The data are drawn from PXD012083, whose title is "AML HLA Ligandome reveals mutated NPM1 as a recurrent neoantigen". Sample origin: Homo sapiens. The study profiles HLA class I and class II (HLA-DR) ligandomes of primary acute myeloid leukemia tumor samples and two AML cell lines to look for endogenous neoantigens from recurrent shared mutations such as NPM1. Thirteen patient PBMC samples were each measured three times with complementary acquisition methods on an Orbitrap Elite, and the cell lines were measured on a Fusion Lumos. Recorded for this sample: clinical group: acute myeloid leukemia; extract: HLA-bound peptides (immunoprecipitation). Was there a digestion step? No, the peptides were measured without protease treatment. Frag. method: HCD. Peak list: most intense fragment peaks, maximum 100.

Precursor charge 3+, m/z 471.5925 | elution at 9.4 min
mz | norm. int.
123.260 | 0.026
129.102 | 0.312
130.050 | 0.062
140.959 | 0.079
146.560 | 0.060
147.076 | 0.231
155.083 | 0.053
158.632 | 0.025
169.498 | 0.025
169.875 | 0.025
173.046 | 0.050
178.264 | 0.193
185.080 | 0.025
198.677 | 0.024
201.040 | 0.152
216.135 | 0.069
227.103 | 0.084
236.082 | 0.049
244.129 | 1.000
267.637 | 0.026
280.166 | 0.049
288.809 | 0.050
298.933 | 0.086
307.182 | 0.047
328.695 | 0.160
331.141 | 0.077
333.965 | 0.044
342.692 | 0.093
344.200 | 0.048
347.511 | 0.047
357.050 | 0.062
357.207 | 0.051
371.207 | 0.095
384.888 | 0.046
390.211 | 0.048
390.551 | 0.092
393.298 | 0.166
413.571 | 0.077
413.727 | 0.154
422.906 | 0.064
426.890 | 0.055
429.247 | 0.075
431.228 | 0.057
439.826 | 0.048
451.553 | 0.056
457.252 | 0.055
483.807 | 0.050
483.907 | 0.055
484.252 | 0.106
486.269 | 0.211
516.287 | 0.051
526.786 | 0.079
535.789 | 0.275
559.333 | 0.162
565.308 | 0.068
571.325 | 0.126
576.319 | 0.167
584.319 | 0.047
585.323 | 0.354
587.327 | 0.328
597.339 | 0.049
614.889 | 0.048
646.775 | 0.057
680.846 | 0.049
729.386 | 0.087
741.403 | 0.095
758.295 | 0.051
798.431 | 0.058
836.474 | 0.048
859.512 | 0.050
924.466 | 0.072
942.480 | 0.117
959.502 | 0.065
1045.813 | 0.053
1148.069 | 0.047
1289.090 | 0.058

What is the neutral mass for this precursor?
The neutral mass is 1411.756 Da, from (m/z − 1.00728) × 3.

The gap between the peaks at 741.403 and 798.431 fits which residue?
Between the peaks lies a gap of 57.028, matching glycine (G), for which the residue mass is 57.021.

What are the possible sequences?
SGKRSAPGGGSKVPQ
Conf.: 0.99
Competing matches: none

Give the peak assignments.
130.050 y1-NH3; 147.076 y1; 155.083 internal PG; 216.135 internal SK; 227.103 y2-NH3; 244.129 y2; 342.692 b7++; 371.207 b8++; 413.727 y9++; 484.252 y11-NH3++; 516.287 b5; 526.786 b12-H2O++; 535.789 b12++; 559.333 a6; 576.319 b13-H2O++; 585.323 b13++; 587.327 b6; 597.339 y6-H2O; 729.386 y8; 741.403 b8; 798.431 b9; 924.466 b11-H2O; 942.480 b11